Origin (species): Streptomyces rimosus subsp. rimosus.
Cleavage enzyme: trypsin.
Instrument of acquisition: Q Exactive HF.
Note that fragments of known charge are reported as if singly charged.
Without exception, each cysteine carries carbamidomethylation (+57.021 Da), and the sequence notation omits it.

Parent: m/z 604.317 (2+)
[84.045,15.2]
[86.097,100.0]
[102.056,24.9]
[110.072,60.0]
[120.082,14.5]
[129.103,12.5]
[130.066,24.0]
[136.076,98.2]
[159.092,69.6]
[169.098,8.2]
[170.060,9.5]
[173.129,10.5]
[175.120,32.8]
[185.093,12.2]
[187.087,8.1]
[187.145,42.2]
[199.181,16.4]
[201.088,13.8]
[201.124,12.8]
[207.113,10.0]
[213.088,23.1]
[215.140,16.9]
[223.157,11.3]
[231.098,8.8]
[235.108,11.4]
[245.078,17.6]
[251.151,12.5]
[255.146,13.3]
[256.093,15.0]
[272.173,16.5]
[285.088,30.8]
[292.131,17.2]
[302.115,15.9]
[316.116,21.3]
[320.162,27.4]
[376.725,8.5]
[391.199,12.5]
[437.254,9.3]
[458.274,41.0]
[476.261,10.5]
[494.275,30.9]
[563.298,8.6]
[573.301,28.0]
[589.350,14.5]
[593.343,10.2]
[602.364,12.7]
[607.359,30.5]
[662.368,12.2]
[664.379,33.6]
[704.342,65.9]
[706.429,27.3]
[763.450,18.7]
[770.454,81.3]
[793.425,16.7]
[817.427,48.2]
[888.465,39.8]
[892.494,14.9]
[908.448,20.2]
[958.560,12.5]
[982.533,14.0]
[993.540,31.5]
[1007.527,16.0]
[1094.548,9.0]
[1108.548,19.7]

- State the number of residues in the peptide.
  The peptide has 11 residues.

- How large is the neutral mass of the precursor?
  Evaluating 2 × (m/z − 1.00728) gives 1206.619 Da.

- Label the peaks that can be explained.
  * 175.12 = y1 +R
* 494.28 = y4 +VGY
* 607.36 = y5 +L
* 793.43 = y7 +GE
* 908.45 = y8 +D
* 1007.53 = y9 +V
* 1094.55 = y10 +S
* 201.12 = b2 +LS
* 476.26 = y4-H2O
* 173.13 = a2
* 320.16 = int. VGY
* 84.05 = E-H2O immonium
* 86.10 = L/I immonium
* 102.06 = E immonium
* 136.08 = Y immonium

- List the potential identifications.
  LSVDGELVGYR
Confidence in the match: high
Not ruled out: none in contention

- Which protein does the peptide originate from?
  Glutamine transport ATP-binding protein GlnQ (glnQ5, A0ABY3YZP6), residues 65 to 75.